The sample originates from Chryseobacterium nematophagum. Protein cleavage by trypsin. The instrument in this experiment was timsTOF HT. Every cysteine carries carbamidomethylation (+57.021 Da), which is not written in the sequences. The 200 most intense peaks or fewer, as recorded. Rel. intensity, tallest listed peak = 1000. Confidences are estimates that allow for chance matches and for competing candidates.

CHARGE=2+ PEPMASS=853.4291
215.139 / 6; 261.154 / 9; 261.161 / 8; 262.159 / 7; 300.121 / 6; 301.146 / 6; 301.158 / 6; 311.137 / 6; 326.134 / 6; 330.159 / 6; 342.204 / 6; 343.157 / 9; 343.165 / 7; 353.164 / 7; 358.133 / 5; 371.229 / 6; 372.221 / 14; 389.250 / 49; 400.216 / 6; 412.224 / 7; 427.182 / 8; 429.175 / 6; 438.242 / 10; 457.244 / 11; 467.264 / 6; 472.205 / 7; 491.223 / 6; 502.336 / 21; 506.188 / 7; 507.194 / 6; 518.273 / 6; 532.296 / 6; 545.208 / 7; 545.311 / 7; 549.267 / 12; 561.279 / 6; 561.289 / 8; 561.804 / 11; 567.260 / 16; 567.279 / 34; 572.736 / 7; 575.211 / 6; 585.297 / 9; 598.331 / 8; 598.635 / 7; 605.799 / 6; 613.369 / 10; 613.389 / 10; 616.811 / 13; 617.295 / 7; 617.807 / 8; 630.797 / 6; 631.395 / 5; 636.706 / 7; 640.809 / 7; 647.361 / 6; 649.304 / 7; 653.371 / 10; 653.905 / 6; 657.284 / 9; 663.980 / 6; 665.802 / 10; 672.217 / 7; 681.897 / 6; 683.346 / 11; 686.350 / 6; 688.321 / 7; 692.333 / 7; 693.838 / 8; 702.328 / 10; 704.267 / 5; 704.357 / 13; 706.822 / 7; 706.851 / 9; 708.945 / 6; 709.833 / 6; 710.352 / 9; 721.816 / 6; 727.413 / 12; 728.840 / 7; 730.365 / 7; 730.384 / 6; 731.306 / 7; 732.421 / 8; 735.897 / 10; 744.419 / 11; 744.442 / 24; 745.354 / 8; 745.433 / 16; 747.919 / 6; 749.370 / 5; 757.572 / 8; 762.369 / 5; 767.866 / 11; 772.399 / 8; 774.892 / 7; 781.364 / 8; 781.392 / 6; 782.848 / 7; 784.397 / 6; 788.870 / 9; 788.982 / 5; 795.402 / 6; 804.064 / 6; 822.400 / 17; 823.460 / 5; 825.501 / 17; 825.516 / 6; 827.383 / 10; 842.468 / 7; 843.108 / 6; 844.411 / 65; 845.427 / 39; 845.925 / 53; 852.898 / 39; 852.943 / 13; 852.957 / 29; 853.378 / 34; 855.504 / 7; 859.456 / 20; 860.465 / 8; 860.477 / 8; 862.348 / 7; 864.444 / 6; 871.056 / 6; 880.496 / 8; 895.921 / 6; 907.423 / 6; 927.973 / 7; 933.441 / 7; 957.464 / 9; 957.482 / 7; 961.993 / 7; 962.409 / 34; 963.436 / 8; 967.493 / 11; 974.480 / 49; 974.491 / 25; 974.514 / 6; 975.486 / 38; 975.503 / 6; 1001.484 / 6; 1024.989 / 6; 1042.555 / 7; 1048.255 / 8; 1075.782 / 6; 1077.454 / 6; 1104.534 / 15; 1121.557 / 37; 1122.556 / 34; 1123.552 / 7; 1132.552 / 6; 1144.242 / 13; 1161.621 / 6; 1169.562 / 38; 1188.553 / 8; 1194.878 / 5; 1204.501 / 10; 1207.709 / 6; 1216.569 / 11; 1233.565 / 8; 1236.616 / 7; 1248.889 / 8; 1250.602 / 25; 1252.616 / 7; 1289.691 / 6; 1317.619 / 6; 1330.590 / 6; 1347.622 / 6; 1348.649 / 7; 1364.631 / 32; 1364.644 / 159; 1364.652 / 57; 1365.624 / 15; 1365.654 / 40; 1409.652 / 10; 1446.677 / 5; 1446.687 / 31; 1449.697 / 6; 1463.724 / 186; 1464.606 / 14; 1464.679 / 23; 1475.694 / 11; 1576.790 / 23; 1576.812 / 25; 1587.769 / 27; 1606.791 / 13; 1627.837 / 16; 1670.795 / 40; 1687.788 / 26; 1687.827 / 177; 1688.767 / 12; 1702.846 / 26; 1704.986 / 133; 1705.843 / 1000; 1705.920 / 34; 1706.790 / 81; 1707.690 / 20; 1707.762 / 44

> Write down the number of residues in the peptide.
Peptide length = 14 residues.

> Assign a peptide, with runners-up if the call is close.
EIVNEFDDNQIKNK
Certainty: very strong, 99%

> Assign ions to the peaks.
1705.84 = prec | 1463.72 = y12 | 1364.64 = y11 | 844.41 = prec-H2O^2+ | 389.25 = y3 | 1365.65 = y11 M+1 | 1121.56 = y9 | 567.28 = b5-H2O | 962.41 = b8 | 1122.56 = y9 M+1 | 1446.69 = y12-NH3 | 1250.60 = y10 | 974.49 = y8 | 744.44 = y6 | 1576.79 = y13 | 502.34 = y4 | 859.46 = y7 | 1104.53 = y9-NH3 | 372.22 = y3-NH3 | 727.41 = y6-NH3 | 1204.50 = b10 | 613.37 = y5-NH3 | 585.30 = b5 | 957.46 = y8-NH3 | 261.15 = y2 | 860.47 = y7 M+1 | 1233.57 = y10-NH3 | 617.30 = y10-NH3^2+ | 1123.55 = y9 M+2 | 506.19 = internal NEFD | 1347.62 = y11-NH3 | 975.50 = y8 M+1 | 215.14 = a2 | 342.20 = b3 | 561.28 = y9^2+ | 358.13 = internal DNQ

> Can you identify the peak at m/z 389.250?
The ion y3 accounts for m/z 389.250: the last 3 residues (KNK), charge 1+.